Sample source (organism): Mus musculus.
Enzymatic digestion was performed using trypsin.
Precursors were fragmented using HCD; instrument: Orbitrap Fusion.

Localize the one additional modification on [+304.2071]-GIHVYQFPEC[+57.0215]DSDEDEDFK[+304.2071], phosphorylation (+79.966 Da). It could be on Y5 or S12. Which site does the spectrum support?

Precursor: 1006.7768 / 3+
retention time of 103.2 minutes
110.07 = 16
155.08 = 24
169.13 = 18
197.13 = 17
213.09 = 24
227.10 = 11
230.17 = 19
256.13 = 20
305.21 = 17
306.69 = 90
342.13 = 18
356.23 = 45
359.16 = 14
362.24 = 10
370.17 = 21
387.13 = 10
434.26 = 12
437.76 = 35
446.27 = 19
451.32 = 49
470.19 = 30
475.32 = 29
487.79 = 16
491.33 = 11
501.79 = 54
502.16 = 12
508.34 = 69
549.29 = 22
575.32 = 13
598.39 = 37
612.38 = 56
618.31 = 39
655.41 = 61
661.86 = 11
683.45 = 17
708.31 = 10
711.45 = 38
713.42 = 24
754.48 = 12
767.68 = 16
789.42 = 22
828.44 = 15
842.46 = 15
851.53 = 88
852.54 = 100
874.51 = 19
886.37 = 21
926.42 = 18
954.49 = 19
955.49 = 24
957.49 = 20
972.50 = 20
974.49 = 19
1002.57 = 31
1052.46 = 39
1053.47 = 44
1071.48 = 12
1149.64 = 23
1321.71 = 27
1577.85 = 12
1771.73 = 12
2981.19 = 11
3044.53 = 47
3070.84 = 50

Assigned site S12: [+304.2071]-GIHVYQFPEC[+57.0215]DS[+79.9663]DEDEDFK[+304.2071]. b5 2+ at 437.76, b6 2+ at 501.79 and b6 at 1002.57: consistent with S12, not with Y5.

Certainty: high
What each peak is: {"306.69": "b3 2+", "612.38": "b3", "501.79": "b6 2+", "451.32": "y1", "356.23": "b4 2+", "711.45": "b4", "598.39": "y2", "437.76": "b5 2+", "1002.57": "b6", "475.32": "b2", "713.42": "y3", "1149.64": "b7", "886.37": "y12-H3PO4 2+", "957.49": "y5", "874.51": "b5", "683.45": "a4", "305.21": "tag ion", "110.07": "imm. H", "842.46": "y4", "575.32": "b7 2+", "502.16": "internal-PEC[+57.0215]D", "1771.73": "y12-H3PO4", "387.13": "internal-PEC[+57.0215]", "362.24": "b1"}